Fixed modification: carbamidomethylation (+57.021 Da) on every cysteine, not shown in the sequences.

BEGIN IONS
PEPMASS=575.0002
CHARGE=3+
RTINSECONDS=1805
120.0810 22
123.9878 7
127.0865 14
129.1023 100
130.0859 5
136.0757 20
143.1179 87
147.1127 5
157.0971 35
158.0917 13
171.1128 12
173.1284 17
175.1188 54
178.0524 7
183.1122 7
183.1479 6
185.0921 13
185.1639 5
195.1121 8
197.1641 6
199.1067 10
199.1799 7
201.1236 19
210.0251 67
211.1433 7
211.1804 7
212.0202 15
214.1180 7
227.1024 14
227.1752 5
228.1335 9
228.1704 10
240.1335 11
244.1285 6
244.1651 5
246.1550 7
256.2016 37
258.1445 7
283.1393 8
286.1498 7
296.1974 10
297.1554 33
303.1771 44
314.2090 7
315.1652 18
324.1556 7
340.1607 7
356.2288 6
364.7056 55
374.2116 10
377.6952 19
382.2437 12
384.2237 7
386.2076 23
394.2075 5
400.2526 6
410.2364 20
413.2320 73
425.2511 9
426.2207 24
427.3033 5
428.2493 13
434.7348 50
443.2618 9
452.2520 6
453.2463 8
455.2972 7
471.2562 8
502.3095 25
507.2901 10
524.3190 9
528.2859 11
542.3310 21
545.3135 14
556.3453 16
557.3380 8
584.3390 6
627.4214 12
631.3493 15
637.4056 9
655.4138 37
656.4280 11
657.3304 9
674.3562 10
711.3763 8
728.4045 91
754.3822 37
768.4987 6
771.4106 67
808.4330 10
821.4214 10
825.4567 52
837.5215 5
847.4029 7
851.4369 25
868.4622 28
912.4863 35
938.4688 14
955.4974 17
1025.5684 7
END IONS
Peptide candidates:
* VKGGLSIISPPEK(carb)QAR - fairly high, 90%
Molecular formula: C75H131N23O23; Calculated mass: 1721.9788 Da; Error: -0.0 ppm; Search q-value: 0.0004; Precursor neutral mass: 1721.979 Da; Residues the ladder does not order: V1-K2, G3-L5
Fragment assignments: 158.0917 (y1-NH3); 175.1188 (y1); 211.1433 (b2-NH3); 228.1335 (internal-GGL); 228.1704 (b2); 240.1335 (internal-GLS-H2O); 246.1550 (y2); 258.1445 (internal-GLS); 296.1974 (internal-LSI-H2O); 314.2090 (internal-LSI); 315.1652 (internal-GGLS); 324.1556 (internal-PPE); 356.2288 (internal-KGGL); 374.2116 (y3); 377.6952 (y6-NH3²⁺); 386.2076 (y6²⁺); 426.2207 (y7-NH3²⁺); 427.3033 (a5); 434.7348 (y7²⁺); 455.2972 (b5); 524.3190 (b6-H2O); 528.2859 (y4-NH3); 542.3310 (b6); 545.3135 (y4); 627.4214 (a7); 637.4056 (b7-H2O); 655.4138 (b7); 657.3304 (y5-NH3); 674.3562 (y5); 754.3822 (y6-NH3); 768.4987 (b8); 771.4106 (y6); 837.5215 (b9-H2O); 851.4369 (y7-NH3); 868.4622 (y7); 938.4688 (y8-NH3); 955.4974 (y8)

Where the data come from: The sample was digested using trypsin. Which fragmentation method? HCD.